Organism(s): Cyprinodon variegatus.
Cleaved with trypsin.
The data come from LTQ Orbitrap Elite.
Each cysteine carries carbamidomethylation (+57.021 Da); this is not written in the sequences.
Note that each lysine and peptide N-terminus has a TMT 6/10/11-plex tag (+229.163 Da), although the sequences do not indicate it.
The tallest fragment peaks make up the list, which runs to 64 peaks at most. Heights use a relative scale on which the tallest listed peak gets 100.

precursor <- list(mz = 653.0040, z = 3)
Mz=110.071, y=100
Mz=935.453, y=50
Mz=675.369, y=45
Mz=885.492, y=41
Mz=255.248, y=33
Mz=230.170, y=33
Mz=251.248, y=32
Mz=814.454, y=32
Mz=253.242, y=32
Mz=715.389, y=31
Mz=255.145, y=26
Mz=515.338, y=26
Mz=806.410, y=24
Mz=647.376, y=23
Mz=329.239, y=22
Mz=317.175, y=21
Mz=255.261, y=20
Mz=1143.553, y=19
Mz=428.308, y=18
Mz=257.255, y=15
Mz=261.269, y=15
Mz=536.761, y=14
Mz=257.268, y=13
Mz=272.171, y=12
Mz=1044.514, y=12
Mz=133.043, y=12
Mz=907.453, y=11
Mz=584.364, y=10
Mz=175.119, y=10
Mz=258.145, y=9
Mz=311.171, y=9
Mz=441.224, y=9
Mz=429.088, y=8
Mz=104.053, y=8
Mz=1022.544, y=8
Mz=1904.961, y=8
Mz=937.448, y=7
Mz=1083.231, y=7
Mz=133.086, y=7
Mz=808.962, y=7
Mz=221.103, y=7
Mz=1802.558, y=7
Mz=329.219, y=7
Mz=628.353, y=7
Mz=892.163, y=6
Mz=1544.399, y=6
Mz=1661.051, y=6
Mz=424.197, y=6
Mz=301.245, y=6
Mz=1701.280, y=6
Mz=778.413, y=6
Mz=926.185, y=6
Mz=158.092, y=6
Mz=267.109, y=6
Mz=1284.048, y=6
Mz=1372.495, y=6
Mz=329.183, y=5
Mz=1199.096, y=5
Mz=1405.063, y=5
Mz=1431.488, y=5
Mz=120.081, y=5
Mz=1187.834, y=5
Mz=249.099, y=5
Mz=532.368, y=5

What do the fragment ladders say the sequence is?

The precursor has m/z 653.0040 and charge 3+, which gives a neutral mass of 1955.990 Da.

y ions in order from the C-terminus, measured from water plus a proton (19.018):
y1 175.119: +156.101 = R
y2 272.171: +97.052 = P
y ion 628.353: +356.182 = an unresolved gap
y ion 715.389: +87.036 = S
y ion 814.454: +99.065 = V
y ion 885.492: +71.038 = A
y ion 1022.544: +137.052 = H
Final y -> MH+: 934.45 = an unresolved gap

With a proton (1.007) as the starting point, the b ladder from the N-terminus reads:
b1 329.239: +328.232 = V with the terminal +229.16
b2 428.308: +99.069 = V
b3 515.338: +87.030 = S
b4 675.369: +160.031 = C(+57.02)
b5 806.410: +131.041 = M
b6 935.453: +129.043 = E
b8 1143.553: +208.100 = a mass that would fit A + H

The steps fix VVSCMEHAVS[gap 356.182]PR, where a mass stands for residues that they leave open.

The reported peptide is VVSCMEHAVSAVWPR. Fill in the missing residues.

356.182 = AVW (calculated 356.185)
Whole peptide: calculated 1955.991 Da, measured 1955.990.

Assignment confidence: 0.99
Peak identities:
- 104.053: immonium M
- 110.071: immonium H
- 133.043: immonium C(cam)
- 158.092: y1-NH3
- 175.119: y1
- 230.170: cleaved tag
- 249.099: internal EH-H2O
- 255.145: y2-NH3
- 258.145: internal AVS
- 267.109: internal EH
- 272.171: y2
- 301.245: a1
- 329.183: internal AVSA
- 329.239: b1
- 428.308: b2
- 441.224: y3-NH3
- 515.338: b3
- 536.761: b7++
- 628.353: y5
- 647.376: a4
- 675.369: b4
- 715.389: y6
- 778.413: a5
- 806.410: b5
- 814.454: y7
- 885.492: y8
- 907.453: a6
- 935.453: b6
- 1022.544: y9
- 1143.553: b8